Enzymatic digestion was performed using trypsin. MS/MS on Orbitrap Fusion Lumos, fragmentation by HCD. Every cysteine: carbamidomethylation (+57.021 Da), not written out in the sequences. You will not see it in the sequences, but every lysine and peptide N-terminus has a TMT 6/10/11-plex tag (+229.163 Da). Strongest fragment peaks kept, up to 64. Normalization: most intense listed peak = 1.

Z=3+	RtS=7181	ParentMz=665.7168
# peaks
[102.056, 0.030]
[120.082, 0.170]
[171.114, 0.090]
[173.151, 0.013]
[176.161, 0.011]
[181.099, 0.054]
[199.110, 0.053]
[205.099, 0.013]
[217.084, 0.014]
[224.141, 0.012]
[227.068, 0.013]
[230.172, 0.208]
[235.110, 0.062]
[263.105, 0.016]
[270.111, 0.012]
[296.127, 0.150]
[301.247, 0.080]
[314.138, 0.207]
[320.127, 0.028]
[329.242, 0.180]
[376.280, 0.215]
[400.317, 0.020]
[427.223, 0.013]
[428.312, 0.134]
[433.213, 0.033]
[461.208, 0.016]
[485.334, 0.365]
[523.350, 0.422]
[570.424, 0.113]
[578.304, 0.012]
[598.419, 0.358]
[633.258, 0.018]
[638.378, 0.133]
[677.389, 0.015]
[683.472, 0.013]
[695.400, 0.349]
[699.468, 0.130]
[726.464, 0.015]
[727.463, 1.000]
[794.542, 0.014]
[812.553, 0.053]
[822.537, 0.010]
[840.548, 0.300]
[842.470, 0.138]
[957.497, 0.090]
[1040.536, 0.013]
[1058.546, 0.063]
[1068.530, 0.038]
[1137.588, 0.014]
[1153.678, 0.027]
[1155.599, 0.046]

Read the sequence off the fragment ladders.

For the precursor at m/z 665.7168 in charge state 3+, the neutral mass is 1994.129 Da.

y series read C-terminus first; origin at water plus a proton (19.018):
y1 376.280: +357.262 = K(+229.16)
y2 523.350: +147.070 = F
y3 638.378: +115.028 = D
y4 695.400: +57.022 = G
y5 842.470: +147.070 = F
y6 957.497: +115.027 = D
y7 1058.546: +101.049 = T
y8 1155.599: +97.053 = P
Mass difference, last y ion to MH+: 839.54 = a gap, left open

Stepping through the b ions from the N-terminus, beginning from a proton (1.007):
b1 329.242: +328.235 = V with the terminal +229.16
b2 428.312: +99.070 = V
b3 485.334: +57.022 = G
b4 598.419: +113.085 = L/I
b5 727.463: +129.044 = E
b6 840.548: +113.085 = L/I
b ion 1153.678: +313.130 = a gap, left open

The peptide in the match is VVGIELPTDFGDFK, at 1994.113 Da by calculation. The steps do not tell L from I, so the letters chosen there are not shown by the ladders.

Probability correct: 99%
Peak identities:
727.46 → b5
523.35 → y2
485.33 → b3
598.42 → b4
695.40 → y4
840.55 → b6
376.28 → y1
230.17 → tag ion
314.14 → int(PTD)
329.24 → b1
120.08 → Imm-F
296.13 → int(PTD-H2O)
842.47 → y5
428.31 → b2
638.38 → y3
699.47 → a5
570.42 → a4
171.11 → int(GI)
957.50 → y6
301.25 → a1
1058.55 → y7
235.11 → int(DF-CO)
181.10 → int(PT-H2O)
199.11 → int(PT)
812.55 → a6
1155.60 → y8
102.06 → Imm-E
320.13 → int(DFG)
1153.68 → b9
400.32 → a2
633.26 → int(PTDFGD)
263.11 → int(DF)
461.21 → int(PTDF)
677.39 → y4-H2O
1137.59 → y8-H2O
217.08 → int(TD)
1040.54 → y7-H2O
427.22 → int(LPTD)
205.10 → int(FG)
578.30 → y8 2+
822.54 → b6-H2O